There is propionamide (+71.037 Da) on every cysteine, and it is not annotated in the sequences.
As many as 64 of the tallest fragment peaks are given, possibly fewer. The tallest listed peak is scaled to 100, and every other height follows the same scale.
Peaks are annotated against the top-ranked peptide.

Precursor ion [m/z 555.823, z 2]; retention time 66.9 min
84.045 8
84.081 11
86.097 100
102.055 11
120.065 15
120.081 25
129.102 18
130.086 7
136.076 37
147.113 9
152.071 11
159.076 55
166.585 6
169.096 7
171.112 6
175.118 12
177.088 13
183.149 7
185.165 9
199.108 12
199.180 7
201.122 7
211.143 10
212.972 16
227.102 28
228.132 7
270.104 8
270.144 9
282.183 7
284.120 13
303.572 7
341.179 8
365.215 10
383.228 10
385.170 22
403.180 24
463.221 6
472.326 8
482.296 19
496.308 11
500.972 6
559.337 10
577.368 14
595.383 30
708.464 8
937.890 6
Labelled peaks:
y1 +T	120.065
y2 +G	177.088
y4 +PE	403.180
b2 +IP	211.143
b3 +A	282.183
b4 +T	383.228
b5 +I	496.308
b6 +V	595.383
b7 +L	708.464
y1-H2O	102.055
y2-H2O	159.076
y4-H2O	385.170
b4-H2O	365.215
b6-H2O	577.368
a2	183.149
internal PA	169.096
internal PE-CO	199.108
internal PE	227.102
internal PAT	270.144
internal PATIV	482.296
immonium E-H2O	84.045
immonium L/I	86.097
Top candidate: IPATIVLPEGT
Probability correct: 0.99
Mods: none
Theoretical neutral mass: 1109.6332 Da
Explained intensity: 62%
Bond coverage: 8 of 10
From protein: L-serine deaminase (SDSL, A5PKH5)
Organism: Bos taurus

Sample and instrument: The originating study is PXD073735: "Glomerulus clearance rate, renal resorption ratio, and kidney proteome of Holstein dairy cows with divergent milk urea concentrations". The biological material was derived from Bos taurus. Sample details: strain: German Holstein; material: kidney cortex and medulla; medium: total mixed ration, 15% crude protein. enzyme=trypsin. What were the spectra measured on? Q Exactive HF.